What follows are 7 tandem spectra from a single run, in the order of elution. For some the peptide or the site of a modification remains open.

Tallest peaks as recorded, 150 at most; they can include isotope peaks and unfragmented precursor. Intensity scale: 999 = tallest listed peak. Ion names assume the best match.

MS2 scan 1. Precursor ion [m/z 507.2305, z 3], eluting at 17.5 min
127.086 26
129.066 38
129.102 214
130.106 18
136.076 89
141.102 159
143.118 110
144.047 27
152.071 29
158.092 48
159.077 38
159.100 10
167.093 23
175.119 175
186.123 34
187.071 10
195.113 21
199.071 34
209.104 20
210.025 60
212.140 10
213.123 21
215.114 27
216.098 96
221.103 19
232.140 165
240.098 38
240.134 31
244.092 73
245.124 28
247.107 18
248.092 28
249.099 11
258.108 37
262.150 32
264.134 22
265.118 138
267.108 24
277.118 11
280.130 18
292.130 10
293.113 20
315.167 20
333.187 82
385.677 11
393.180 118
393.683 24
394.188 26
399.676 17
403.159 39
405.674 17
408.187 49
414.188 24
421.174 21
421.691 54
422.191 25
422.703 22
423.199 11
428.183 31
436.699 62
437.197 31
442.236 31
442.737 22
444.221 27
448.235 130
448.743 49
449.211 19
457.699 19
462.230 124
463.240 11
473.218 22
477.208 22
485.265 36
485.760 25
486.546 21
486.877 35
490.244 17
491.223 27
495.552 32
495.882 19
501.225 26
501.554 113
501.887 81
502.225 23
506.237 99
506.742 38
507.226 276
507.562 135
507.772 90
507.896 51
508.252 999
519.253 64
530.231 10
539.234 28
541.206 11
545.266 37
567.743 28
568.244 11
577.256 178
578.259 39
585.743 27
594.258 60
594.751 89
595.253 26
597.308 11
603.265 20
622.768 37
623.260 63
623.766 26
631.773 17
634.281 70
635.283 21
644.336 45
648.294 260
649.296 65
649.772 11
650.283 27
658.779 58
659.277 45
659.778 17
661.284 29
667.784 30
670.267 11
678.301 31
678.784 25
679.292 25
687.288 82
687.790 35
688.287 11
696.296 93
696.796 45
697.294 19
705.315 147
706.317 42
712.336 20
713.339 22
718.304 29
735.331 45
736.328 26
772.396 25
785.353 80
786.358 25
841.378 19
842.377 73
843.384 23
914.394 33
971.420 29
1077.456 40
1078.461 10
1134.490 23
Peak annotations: y1 +R at 175.119, y2 +S at 262.150, y3 +A at 333.187, y4 +E at 462.230, y5 +D at 577.256, y6 +A at 648.294, y7 +H at 785.353, y7++ at 393.180, y8 +E at 914.394, y8++ at 457.699, y9 +Y at 1077.456, y9++ at 539.234, y10++ +Q at 603.265, y11++ +E[Carbamidomethyl] at 696.296, b2 +KE[Carbamidomethyl] at 315.167, b5 +QYE at 735.331, b6++ +H at 436.699, b9++ +ADE at 594.258, y1-NH3 at 158.092, y2-NH3 at 245.124, y4-H2O at 444.221, y5-H2O++ at 280.130, y9-H2O++ at 530.231, y10-NH3++ at 594.751, y11-H2O++ at 687.288, b5-NH3 at 718.304, b6-NH3++ at 428.183, b9-NH3++ at 585.743, precursor-H2O+++ at 501.225, precursor-NH3+++ at 501.554, int. QYE-H2O at 403.159, int. QYE at 421.174, Y immonium at 136.076, y7++ isotope at 393.683, b6++ isotope at 437.197, precursor-NH3+++ isotope at 501.887, precursor-NH3+++ 2nd isotope at 502.225, y5 isotope at 578.259, y10-NH3++ isotope at 595.253, y6 isotope at 649.296, y11-H2O++ isotope at 687.790, y11-H2O++ 2nd isotope at 688.287, y11++ isotope at 696.796, y11++ 2nd isotope at 697.294, b5 isotope at 736.328, y7 isotope at 786.358, y9 isotope at 1078.461
Putative peptide: KE[Carbamidomethyl]QYEHADEASR
Probability: 0.40
Alternative assignments: [Carbamidomethyl]-KEQYEHADEASR, 0.25; K[Carbamidomethyl]EQYEHADEASR, 0.05

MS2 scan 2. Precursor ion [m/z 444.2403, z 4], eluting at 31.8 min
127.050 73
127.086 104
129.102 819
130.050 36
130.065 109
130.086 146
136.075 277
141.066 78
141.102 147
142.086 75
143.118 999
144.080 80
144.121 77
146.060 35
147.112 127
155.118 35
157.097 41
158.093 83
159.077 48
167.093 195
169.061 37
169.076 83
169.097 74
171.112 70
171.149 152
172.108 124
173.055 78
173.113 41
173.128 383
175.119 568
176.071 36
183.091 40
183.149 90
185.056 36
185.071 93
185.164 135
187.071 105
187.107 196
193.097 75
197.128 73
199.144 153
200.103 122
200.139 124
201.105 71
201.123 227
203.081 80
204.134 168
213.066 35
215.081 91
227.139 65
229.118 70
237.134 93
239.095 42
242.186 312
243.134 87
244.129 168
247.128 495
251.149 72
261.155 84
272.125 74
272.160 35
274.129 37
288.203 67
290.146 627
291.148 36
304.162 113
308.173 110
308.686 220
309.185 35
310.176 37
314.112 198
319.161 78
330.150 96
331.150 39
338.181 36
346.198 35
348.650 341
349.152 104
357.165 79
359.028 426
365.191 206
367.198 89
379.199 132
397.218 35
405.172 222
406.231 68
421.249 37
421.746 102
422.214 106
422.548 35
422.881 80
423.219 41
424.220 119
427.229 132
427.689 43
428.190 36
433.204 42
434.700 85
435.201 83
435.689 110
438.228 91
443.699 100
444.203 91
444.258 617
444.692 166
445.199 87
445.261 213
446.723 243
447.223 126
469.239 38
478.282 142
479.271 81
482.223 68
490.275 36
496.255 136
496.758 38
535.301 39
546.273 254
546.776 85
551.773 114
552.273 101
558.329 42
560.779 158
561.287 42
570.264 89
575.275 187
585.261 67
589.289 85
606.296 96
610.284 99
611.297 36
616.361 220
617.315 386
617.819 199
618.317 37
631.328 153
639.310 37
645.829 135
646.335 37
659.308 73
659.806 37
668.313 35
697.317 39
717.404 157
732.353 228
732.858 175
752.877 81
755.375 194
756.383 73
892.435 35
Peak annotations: y1 +R at 175.119, y2 +E at 304.162, y3 +E at 433.204, y4 +H at 570.264, y6 +GK at 755.375, y7 +H at 892.435, y7++ at 446.723, y8++ +V at 496.255, y9++ +E at 560.779, y10++ +I at 617.315, y13++ +GDV at 752.877, b1 +[Carbamidomethyl]-V at 157.097, y1-NH3 at 158.093, y9-H2O++ at 551.773, b4-H2O at 424.220, a1 at 129.102, a2 at 242.186, int. GDV at 272.125, y7++ isotope at 447.223, y8++ isotope at 496.758, y9-H2O++ isotope at 552.273, y10++ isotope at 617.819, y10++ 2nd isotope at 618.317, y6 isotope at 756.383
Putative peptide: [Carbamidomethyl]-VLGDVIEVHGKHEER
Probability: 0.35

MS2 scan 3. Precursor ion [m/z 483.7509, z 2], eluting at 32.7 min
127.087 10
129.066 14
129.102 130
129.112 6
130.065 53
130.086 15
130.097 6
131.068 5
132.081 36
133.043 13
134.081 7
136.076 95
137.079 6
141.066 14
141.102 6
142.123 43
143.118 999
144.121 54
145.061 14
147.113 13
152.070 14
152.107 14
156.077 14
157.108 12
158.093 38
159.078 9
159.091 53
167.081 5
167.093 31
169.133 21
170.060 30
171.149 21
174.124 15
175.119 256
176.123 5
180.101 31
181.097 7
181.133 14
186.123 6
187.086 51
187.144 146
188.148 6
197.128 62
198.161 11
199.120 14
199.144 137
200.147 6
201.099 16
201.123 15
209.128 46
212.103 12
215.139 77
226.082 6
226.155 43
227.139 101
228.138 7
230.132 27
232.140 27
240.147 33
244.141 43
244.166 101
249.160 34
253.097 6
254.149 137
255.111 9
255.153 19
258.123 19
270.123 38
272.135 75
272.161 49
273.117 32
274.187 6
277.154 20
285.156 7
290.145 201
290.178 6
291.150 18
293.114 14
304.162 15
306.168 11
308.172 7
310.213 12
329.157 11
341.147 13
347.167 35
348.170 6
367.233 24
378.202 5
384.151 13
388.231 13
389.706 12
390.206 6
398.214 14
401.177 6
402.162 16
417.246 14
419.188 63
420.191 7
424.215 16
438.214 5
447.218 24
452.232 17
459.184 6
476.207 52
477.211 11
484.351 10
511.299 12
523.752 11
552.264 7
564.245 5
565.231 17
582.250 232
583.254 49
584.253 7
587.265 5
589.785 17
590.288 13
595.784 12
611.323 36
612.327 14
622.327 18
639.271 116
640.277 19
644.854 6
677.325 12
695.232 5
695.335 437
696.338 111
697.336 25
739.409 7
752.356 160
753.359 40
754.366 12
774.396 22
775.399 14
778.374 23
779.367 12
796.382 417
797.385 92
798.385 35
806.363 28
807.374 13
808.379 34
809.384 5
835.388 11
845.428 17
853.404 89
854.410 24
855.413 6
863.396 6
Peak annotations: y1 +R at 175.119, y2 +D at 290.145, y3 +E at 419.188, y4 +Y at 582.250, y5 +L at 695.335, y6 +T at 796.382, b2 +[Carbamidomethyl]-IT at 272.161, y1-H2O at 157.108, y1-NH3 at 158.093, y2-H2O at 272.135, y2-NH3 at 273.117, y3-H2O at 401.177, y3-NH3 at 402.162, y4-H2O at 564.245, y5-H2O at 677.325, y6-H2O at 778.374, b2-H2O at 254.149, b3-H2O at 367.233, a1 at 143.118, a2 at 244.166, int. TL-CO at 187.144, int. TL-H2O at 197.128, int. TL at 215.139, int. LY-CO at 249.160, int. LY at 277.154, int. YE at 293.114, int. TLY at 378.202, R immonium at 129.112, Y immonium at 136.076, Y immonium isotope at 137.079, a1 isotope at 144.121, y1 isotope at 176.123, int. TL-CO isotope at 188.148, b2-H2O isotope at 255.153, y2 isotope at 291.150, y3 isotope at 420.191, y4 isotope at 583.254, y4 2nd isotope at 584.253, y5 isotope at 696.338, y5 2nd isotope at 697.336, y6 isotope at 797.385, y6 2nd isotope at 798.385
Putative peptide: [Carbamidomethyl]-ITLYEDR
Probability: 0.75

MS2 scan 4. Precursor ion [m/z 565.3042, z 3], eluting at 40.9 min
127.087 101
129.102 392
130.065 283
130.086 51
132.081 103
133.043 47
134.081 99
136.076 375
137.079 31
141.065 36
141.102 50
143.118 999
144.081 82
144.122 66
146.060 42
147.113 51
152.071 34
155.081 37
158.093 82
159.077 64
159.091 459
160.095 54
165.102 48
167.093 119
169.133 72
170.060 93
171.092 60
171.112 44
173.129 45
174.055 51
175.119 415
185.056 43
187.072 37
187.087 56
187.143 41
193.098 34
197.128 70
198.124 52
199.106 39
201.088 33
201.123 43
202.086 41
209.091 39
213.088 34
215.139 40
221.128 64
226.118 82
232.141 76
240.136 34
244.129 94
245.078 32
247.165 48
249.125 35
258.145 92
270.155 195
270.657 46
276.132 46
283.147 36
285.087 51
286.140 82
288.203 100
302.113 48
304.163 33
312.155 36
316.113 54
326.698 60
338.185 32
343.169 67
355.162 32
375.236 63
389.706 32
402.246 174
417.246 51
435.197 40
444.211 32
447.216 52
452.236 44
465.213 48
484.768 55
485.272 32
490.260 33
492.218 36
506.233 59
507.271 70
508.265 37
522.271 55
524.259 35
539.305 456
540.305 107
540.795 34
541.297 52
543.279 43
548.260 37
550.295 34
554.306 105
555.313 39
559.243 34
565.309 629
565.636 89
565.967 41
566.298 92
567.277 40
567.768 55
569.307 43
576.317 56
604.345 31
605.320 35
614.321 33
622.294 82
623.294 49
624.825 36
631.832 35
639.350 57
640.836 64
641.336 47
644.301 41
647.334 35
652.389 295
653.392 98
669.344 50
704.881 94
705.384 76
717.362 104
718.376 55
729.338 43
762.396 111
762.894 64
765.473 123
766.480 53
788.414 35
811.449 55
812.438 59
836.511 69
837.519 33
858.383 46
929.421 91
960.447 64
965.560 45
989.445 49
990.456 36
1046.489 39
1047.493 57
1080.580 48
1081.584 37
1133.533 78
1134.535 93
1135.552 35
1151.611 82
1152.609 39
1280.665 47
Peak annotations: none made
Putative peptide: not identified

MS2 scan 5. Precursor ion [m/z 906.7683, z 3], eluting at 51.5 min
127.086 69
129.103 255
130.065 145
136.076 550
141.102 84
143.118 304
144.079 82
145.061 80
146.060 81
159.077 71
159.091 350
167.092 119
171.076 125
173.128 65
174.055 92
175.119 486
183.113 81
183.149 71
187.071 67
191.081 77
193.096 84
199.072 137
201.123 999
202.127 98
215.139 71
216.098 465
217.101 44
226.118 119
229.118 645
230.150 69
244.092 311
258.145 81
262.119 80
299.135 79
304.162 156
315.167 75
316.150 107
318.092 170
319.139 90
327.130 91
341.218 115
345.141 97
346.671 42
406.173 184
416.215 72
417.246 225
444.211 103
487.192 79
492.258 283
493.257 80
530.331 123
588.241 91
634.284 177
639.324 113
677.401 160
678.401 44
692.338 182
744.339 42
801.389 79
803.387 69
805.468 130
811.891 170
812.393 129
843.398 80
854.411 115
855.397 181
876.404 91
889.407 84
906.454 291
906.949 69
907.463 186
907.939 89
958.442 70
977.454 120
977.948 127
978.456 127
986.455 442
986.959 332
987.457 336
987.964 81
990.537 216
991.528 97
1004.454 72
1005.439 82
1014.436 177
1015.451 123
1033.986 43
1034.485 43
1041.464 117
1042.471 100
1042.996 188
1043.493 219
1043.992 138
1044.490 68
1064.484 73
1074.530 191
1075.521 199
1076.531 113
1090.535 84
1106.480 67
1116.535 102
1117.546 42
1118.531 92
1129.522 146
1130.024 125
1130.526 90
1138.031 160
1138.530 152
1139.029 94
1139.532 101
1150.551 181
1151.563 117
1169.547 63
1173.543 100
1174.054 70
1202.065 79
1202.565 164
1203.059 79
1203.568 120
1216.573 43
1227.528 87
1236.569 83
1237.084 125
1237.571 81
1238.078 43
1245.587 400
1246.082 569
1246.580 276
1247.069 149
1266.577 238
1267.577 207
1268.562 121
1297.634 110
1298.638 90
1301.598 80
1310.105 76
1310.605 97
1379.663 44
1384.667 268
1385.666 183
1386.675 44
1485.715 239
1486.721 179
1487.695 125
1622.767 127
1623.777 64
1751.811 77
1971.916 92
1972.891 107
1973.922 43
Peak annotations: y1 +R at 175.119, y2 +E at 304.162, y3 +L at 417.246, y4 +I at 530.331, y5 +F at 677.401, y8 +GQQ at 990.537, y10 +FC[Carbamidomethyl] at 1297.634, y11 +S at 1384.667, y12 +T at 1485.715, y13 +H at 1622.767, y13++ at 811.891, y14 +E at 1751.811, y14++ at 876.404, y16 +GY at 1971.916, y16++ at 986.455, y17++ +I at 1042.996, y18++ +W[Trp->Kynurenin] at 1138.031, y19++ +A at 1173.543, y20++ +G at 1202.065, y21++ +S at 1245.587, y22++ +E at 1310.105, b2 +VE at 229.118, b3 +S at 316.150, b5 +GA at 444.211, b6 +W[Trp->Kynurenin] at 634.284, y16-H2O++ at 977.454, y17-H2O++ at 1033.986, y18-NH3++ at 1129.522, y21-H2O++ at 1236.569, y22-NH3++ at 1301.598, a2 at 201.123, a5 at 416.215, int. SG at 145.061, int. SGA at 216.098, int. AW[Trp->Kynurenin] at 262.119, int. GAW[Trp->Kynurenin] at 319.139, int. ESGA at 345.141, int. SGAW[Trp->Kynurenin] at 406.173, int. GYEH at 487.192, Y immonium at 136.076, W immonium at 159.091, a2 isotope at 202.127, int. SGA isotope at 217.101, y5 isotope at 678.401, y13++ isotope at 812.393, y16-H2O++ isotope at 977.948, y16-H2O++ 2nd isotope at 978.456, y16++ isotope at 986.959, y16++ 2nd isotope at 987.457, y16++ 3rd isotope at 987.964, y17-H2O++ isotope at 1034.485, y17++ isotope at 1043.493, y17++ 2nd isotope at 1043.992, y17++ 3rd isotope at 1044.490, y18-NH3++ isotope at 1130.024, y18-NH3++ 2nd isotope at 1130.526, y18++ isotope at 1138.530, y18++ 2nd isotope at 1139.029, y18++ 3rd isotope at 1139.532, y19++ isotope at 1174.054, y20++ isotope at 1202.565, y20++ 2nd isotope at 1203.059, y20++ 3rd isotope at 1203.568, y21++ isotope at 1246.082, y21++ 2nd isotope at 1246.580, y10 isotope at 1298.638, y22++ isotope at 1310.605, y11 isotope at 1385.666, y11 2nd isotope at 1386.675, y12 isotope at 1486.721, y13 isotope at 1623.777
Putative peptide: VESGAW[Trp->Kynurenin]IGYEHTSFC[Carbamidomethyl]GQQFILER
Probability: 0.90
Theoretical neutral mass: 2717.2544 Da

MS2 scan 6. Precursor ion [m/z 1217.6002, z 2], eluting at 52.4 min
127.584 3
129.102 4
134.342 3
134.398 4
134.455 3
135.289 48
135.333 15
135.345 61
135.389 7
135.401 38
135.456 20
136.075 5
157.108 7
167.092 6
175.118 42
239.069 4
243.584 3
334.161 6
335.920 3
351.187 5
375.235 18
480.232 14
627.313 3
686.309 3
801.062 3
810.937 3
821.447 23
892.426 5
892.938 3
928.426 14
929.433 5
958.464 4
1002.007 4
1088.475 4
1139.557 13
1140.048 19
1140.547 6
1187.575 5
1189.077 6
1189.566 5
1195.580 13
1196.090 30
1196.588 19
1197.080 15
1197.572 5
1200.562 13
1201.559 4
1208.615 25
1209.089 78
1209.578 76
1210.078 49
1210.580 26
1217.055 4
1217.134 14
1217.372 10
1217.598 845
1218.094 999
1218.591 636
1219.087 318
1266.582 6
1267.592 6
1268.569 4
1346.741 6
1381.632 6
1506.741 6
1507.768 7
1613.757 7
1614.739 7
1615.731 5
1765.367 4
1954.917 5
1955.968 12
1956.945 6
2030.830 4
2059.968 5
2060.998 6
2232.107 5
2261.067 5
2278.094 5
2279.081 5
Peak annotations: y1 +R at 175.118, y3 +TV at 375.235, y7 at 821.447, y12 at 1346.741, y13 +C[Carbamidomethyl] at 1506.741, y19 at 2278.094, y19++ at 1139.557, b2 +RH[Carbamidomethyl] at 351.187, b3 +E at 480.232, b4 +F at 627.313, b7 +TAE at 928.426, b8 +C[Carbamidomethyl] at 1088.475, b11++ +PSV at 686.309, b13 +LE at 1613.757, b15++ +LG at 892.426, b17 +FE at 2059.968, y1-H2O at 157.108, y19-NH3 at 2261.067, b2-NH3 at 334.161, precursor-NH3++ at 1209.089, precursor++ at 1217.598, b7 isotope at 929.433, precursor++ isotope at 1218.094, precursor++ 2nd isotope at 1218.591, precursor++ 3rd isotope at 1219.087, y19 isotope at 2279.081
Putative peptide: RH[Carbamidomethyl]EFTAEC[Carbamidomethyl]PSVLELGFETVR
Probability: 0.70

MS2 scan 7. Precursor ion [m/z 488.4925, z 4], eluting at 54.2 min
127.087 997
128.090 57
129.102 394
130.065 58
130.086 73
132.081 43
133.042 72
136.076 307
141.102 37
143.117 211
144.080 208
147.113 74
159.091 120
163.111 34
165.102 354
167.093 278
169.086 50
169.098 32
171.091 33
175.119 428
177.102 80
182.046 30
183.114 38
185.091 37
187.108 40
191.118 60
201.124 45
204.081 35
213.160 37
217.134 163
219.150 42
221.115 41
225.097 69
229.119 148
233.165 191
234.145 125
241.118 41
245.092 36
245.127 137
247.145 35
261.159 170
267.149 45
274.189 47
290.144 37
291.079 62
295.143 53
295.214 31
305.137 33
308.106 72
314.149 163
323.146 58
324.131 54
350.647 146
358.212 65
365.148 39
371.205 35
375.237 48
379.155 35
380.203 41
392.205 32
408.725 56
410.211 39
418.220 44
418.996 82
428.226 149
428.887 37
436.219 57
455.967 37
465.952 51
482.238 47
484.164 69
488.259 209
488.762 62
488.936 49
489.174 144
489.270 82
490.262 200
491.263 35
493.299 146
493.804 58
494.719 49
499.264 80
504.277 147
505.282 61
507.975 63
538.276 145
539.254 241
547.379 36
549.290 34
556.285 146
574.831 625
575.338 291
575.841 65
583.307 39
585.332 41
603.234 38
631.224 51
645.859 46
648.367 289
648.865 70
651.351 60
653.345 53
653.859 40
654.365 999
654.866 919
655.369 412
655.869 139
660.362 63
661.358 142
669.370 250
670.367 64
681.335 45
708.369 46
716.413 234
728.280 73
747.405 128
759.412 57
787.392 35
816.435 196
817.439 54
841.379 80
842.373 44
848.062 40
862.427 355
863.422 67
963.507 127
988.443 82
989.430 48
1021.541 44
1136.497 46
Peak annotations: y1 +K at 147.113, y2 +S at 234.145, y3 +H[Carbamidomethyl] at 428.226, y4 +Q at 556.285, y5 +I at 669.370, y6 +F at 816.435, y6++ at 408.725, y7 +F at 963.507, b2 +FC[Carbamidomethyl] at 308.106, b5 +ADH at 631.224, b6 +P at 728.280, b8 +FL at 988.443, b8++ at 494.719, y1-H2O at 129.102, y1-NH3 at 130.086, y3-H2O at 410.211, y4-H2O at 538.276, y4-NH3 at 539.254, y5-H2O at 651.351, a5 at 603.234, C(cam) immonium at 133.042, y5 isotope at 670.367, y6 isotope at 817.439
Putative peptide: FC[Carbamidomethyl]ADHPFLFFIQH[Carbamidomethyl]SK
Probability: 0.75

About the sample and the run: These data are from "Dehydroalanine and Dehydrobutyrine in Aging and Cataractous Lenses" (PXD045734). The material is from Homo sapiens. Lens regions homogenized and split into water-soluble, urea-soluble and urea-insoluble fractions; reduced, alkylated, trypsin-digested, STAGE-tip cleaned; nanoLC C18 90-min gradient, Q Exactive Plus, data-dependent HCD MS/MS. Recorded for this sample: material: lens fiber cells; extract: urea-insoluble fraction; lens region: outer nucleus. Cleavage enzyme: trypsin. MS2 fragmentation method: HCD.